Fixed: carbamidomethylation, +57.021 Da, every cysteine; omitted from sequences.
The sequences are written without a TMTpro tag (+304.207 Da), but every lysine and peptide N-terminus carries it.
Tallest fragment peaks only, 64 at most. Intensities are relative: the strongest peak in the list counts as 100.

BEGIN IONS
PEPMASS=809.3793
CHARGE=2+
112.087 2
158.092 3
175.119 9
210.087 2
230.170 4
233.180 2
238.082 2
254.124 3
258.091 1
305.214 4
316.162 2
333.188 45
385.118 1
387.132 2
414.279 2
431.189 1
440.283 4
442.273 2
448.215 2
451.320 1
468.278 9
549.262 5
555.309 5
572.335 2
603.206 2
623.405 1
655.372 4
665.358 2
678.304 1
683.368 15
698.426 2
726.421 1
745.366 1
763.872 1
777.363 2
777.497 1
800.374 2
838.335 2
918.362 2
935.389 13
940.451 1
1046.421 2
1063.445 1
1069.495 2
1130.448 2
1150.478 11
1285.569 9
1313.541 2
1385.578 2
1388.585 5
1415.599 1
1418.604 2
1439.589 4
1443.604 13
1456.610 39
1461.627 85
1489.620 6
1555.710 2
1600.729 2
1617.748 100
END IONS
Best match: YSQPCETDGTR (0.99)
Chemical formula: C60[13C]7H105N17[15N]2O25S | Precursor mass error: +0.9 ppm | Matched intensity: 57% | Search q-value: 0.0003 | Protein match: Poly [ADP-ribose] polymerase (LOC103049367, A0A9F3W061) | Position in protein: 492-502 | Organism: Python bivittatus | Neutral mass: 1616.744 Da | Residues the ladder does not order: G9-T10
Assigned peaks:
precursor	1617.75
y3	333.19
b3	683.37
y8	935.39
y10	1150.48
b1	468.28
b8	1285.57
y1	175.12
y5	549.26
b2	555.31
cleaved tag	305.21
a3	655.37
a1	440.28
y1-NH3	158.09
internal-PCETD	603.21
b6	1069.50
b3-H2O	665.36
y8-NH3	918.36
precursor-H2O^2	800.37
internal-PCE	387.13
y9-NH3	1046.42
y7	838.34
y4	448.22
y3-NH3	316.16
immonium R-NH3	112.09
b5	940.45
y9	1063.45
y4-NH3	431.19
y6	678.30

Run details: Derived from Python bivittatus. Conditions of this sample: material: heart ventricle tissue; mixed: pooled feeding timepoints (TMT multiplex). Proteolytic enzyme: trypsin. Instrument of acquisition: Q Exactive HF-X. Peaks come from MaxQuant's processed lists, in which most multiply charged fragments are given as 1+.